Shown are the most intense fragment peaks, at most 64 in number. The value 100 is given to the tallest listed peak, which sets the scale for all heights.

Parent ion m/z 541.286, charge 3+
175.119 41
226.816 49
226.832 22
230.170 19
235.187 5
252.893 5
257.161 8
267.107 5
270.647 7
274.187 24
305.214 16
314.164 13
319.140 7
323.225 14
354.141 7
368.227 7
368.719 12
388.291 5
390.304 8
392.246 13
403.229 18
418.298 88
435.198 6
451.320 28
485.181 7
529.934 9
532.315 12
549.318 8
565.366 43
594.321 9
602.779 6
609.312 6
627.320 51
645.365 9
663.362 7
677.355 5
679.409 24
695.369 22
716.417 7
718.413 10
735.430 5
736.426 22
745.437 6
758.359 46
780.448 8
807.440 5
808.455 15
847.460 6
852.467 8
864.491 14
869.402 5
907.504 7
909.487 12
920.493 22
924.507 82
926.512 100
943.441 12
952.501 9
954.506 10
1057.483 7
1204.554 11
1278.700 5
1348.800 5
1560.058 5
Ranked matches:
  [TMTpro]-LFNGQMSHEVR [confident]
Modified residues: a TMTpro tag on the N-terminus
Chemical formula: C64[13C]7H113N19[15N]2O20S
Calculated monoisotopic mass: 1620.8367 Da
Cleavages seen: 10 of 10
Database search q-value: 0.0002
Precursor neutral mass: 1620.836 Da
Peaks accounted for: 418.30 [b1], 627.32 [y5], 758.36 [y6], 565.37 [b2], 175.12 [y1], 274.19 [y2], 679.41 [b3], 736.43 [b4], 403.23 [y3], 305.21 [tag ion], 864.49 [b5], 314.16 [y5^2+], 943.44 [y8], 1204.55 [y10], 718.41 [b4-18], 390.30 [a1], 257.16 [y2-17], 485.18 [int(MSHE)], 319.14 [int(FNG)], 270.65 [y4^2+], 354.14 [int(SHE)], 1057.48 [y9], 435.20 [y7-17^2+], 847.46 [b5-17], 602.78 [y10^2+], 609.31 [y5-18], 267.11 [int(HE)]

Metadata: Proteins were subjected to digestion with trypsin. The peptides were measured on Orbitrap Fusion Lumos.